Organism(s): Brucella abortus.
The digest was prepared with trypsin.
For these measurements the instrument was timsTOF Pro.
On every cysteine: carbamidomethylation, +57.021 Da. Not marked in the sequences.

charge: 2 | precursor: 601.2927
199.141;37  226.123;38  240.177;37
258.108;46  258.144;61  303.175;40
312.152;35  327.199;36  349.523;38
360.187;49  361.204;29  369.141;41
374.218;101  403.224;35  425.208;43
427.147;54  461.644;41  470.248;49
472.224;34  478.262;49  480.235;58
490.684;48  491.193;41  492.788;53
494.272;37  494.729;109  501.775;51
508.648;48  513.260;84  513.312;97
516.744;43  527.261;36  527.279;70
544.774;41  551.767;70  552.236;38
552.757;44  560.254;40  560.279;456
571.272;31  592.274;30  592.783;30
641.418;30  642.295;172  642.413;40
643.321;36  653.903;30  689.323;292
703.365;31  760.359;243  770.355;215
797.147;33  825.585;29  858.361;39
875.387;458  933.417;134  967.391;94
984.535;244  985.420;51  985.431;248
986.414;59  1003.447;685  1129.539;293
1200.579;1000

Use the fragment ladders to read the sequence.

The neutral mass is 1200.571 Da for the 2+ precursor at m/z 601.2927.

Beginning at water plus a proton (19.018), read the y ions from the C-terminus:
y2 303.175: +284.157 = a gap that fits Q + R (order open)
y3 374.218: +71.043 = A
y? 560.279: +186.061 = a gap that fits W, or A + D, or E + G (order open)
y? 689.323: +129.044 = E
y? 760.359: +71.036 = A
y? 875.387: +115.028 = D
y? 1003.447: +128.060 = Q
Remaining mass between the last y ion and MH+: 198.13 = a mass that would fit V + V

b series, N-terminal residue first, counted from a proton (1.007):
b2 199.141: +198.134 = a mass that would fit V + V
b3 327.199: +128.058 = Q
b? 513.260: +186.061 = a gap that fits W, or A + D, or E + G (order open)

Reading, N- to C-terminus: {198.134}QDAE{186.061}A{284.157} (unresolved stretches are given as masses).

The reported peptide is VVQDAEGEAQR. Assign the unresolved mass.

198.134 = VV (calculated 198.137)
186.061 = GE (calculated 186.064)
284.157 = QR (calculated 284.160)
The whole peptide comes to 1200.573 Da, against 1200.571 measured.

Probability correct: 0.99
Matched peaks: {"199.141": "b_2", "258.108": "internal AEG", "303.175": "y_2", "327.199": "b_3", "374.218": "y_3", "425.208": "b_4-NH3", "513.260": "b_5", "551.767": "y_10++", "560.279": "y_5", "592.783": "parent-NH3++", "689.323": "y_6", "760.359": "y_7", "858.361": "y_8-NH3", "875.387": "y_8", "985.431": "y_9-H2O", "986.414": "y_9-NH3", "1003.447": "y_9"}
Probable second peptide in the scan: APVYQDGSAHR [z=2] - y_4 470.248, y_6 642.295, y_7 770.355, y_8 933.417, y_10 1129.539